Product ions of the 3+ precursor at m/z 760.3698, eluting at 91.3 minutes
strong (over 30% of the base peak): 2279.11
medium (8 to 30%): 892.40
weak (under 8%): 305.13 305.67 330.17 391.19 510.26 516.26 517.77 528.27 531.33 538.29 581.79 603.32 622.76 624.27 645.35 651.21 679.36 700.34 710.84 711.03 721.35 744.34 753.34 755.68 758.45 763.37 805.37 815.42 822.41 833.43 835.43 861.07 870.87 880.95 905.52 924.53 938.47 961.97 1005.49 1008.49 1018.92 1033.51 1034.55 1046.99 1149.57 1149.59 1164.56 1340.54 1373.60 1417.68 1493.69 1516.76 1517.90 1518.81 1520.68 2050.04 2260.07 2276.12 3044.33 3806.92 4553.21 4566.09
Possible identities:
#1 NDKYELVHMDEFIDELLR (90%)
Chemical formula: C101H155N25O33S
Precursor error: -2.8 ppm
Stretches of unproven order: N1-D2, K3-E5, H8-M9, D14-R18
Explained peaks: y5 at 645.35, y6 at 758.45, y7 at 905.52, y8 at 1034.55, y9 at 1149.57, y11 at 1417.68, y12 at 1516.76, y13^2 at 815.42, y16 at 2050.04, b6 at 763.37, y11-H2O^2 at 700.34, p at 2279.11

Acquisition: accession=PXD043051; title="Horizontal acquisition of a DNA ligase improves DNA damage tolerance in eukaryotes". The biological material was derived from Adineta vaga. Recorded for this sample: material: whole animal soluble protein extract. Cleavage enzyme: trypsin. The mass spectrometer used for acquisition was timsTOF Pro.